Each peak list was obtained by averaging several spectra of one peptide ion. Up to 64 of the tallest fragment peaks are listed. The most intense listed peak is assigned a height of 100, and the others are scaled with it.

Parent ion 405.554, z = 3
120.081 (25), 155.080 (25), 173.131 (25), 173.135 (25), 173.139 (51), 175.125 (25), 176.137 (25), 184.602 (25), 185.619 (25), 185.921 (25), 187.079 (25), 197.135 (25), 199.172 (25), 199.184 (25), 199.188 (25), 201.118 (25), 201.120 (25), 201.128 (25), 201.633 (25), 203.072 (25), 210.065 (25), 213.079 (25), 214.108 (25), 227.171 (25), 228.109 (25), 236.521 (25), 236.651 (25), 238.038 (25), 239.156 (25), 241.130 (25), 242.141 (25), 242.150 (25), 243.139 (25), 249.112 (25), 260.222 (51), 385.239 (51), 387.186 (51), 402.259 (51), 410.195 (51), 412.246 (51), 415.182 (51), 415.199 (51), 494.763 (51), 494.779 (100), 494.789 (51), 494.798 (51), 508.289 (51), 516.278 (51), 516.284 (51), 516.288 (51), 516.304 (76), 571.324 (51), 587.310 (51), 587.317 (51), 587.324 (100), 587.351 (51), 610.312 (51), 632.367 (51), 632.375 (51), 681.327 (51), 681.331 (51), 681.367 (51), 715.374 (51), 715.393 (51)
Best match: SLEGLQANVQR
How sure: almost certain
PTMs: none
Elemental formula: C50H87N17O18
Theoretical neutral mass: 1213.6415 Da
Explained intensity: 20%
Bonds covered: 7 of 10
Residues whose order the peaks leave open: S1-L2, E3-G4, V9-Q10
Assigned peaks: 175.125 -> y1 +R, 402.259 -> y3 +VQ, 201.633 -> y3²⁺, 516.288 -> y4 +N, 587.324 -> y5 +A, 715.393 -> y6 +Q, 201.120 -> b2 +SL, 387.186 -> b4 +EG, 610.312 -> b6-H2O, 681.367 -> b7-H2O, 173.131 -> a2

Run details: Sample from Zea mays. Fragmentation method: CID.